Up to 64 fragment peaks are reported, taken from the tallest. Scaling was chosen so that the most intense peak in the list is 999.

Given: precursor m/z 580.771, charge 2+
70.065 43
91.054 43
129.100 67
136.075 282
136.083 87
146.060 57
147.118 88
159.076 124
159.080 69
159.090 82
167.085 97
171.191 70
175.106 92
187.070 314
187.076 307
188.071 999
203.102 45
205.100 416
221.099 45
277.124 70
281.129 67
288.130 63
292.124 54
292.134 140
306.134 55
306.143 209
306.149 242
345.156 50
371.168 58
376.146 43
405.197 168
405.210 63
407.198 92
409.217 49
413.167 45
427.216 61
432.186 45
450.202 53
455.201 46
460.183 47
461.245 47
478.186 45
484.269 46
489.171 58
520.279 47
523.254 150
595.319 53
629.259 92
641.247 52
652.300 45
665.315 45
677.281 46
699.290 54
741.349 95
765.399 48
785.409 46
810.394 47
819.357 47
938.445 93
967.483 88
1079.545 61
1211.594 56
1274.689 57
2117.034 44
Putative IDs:
1. GEAGYYLTTW | almost certain, 99%
Modifications: none
Chemical formula: C55H73N11O17
Matched intensity: 28%
Backbone bonds with an ion: 6 of 9
Taxon: Homo sapiens
Assigned peaks: 136.075 immonium Y; 159.076 a2; 159.090 immonium W; 187.070 b2; 205.100 y1; 288.130 y2-H2O; 306.143 y2; 407.198 y3; 460.183 b5-H2O; 478.186 b5; 520.279 y4; 641.247 b6; 665.315 y5-H2O

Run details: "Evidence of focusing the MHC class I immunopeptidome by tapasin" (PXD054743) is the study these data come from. The sample analysed here came from Homo sapiens. Measurement was carried out with no protease digestion. Data were collected on TripleTOF 5600.